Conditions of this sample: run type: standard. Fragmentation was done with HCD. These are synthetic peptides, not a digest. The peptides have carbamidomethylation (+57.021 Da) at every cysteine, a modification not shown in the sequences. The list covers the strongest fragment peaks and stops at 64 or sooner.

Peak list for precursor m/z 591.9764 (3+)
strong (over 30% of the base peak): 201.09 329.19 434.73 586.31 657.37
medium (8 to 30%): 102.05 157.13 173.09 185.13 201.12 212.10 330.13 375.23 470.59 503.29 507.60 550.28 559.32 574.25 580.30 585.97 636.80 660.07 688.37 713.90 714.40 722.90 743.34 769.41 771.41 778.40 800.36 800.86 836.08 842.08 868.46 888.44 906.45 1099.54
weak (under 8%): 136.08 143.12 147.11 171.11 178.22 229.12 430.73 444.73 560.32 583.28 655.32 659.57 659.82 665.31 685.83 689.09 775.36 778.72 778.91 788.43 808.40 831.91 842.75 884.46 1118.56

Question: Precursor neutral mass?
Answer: Take the m/z, subtract 1.00728, multiply what remains by 3, and you get 1772.907 Da.

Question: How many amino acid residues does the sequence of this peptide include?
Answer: 17 residues in total.

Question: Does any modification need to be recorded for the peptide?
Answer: No.

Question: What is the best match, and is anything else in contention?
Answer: AEEPPTPALPNPGQLSR
Reliability: very high, 99%
Competing matches: none in contention

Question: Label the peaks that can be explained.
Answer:
102.05: immonium E
157.13: int. AL-CO
173.09: a2+
185.13: int. AL
201.09: b2+
201.12: int. LS
212.10: int. PN
329.19: y6++
330.13: b3+
375.23: y3+
434.73: y8++
503.29: y4+
560.32: y5+
585.97: p-H2O+++
586.31: p-H2O+++ isotope
657.37: y6+
713.90: y14-H2O++
714.40: y14-H2O++ isotope
722.90: y14++
771.41: y7+
775.36: b8-H2O+
778.91: y15-NH3++
868.46: y8+
888.44: b9-H2O+
906.45: b9+
1099.54: b11-H2O+

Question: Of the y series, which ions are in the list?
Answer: y3, y4, y5, y6, y7, y8 and y14.

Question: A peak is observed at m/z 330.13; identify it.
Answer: The ion b3+ gives the peak at m/z 330.13; it corresponds to the first 3 residues (AEE), charge 1+.

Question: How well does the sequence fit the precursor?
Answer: The deviation from the calculated m/z of 591.9758 is +0.9 ppm.